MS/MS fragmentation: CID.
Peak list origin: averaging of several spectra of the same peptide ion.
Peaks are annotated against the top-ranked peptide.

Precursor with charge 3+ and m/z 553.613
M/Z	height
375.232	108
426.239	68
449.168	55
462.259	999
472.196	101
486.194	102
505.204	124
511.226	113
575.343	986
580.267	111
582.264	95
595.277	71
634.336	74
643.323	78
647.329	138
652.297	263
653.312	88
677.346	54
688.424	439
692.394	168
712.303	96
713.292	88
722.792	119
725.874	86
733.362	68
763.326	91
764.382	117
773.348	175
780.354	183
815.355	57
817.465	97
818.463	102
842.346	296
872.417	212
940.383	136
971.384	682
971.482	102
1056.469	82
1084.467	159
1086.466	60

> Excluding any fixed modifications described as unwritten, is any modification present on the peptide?
The answer is no.

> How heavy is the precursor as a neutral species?
It comes to 1657.817 Da, via (m/z − 1.00728) × 3.

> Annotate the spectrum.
[(375.232, "y3"), (462.259, "y4"), (486.194, "b8++"), (511.226, "b4"), (575.343, "y5"), (582.264, "b5"), (643.323, "y11++"), (688.424, "y6"), (764.382, "y13++"), (817.465, "y7"), (818.463, "y7 isotope"), (842.346, "b7"), (971.384, "b8"), (1056.469, "a9"), (1084.467, "b9")]

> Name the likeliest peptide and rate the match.
MLEHAEMEILSTVR 99%

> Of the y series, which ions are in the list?
y3, y4, y5, y6, y7, y11 and y13.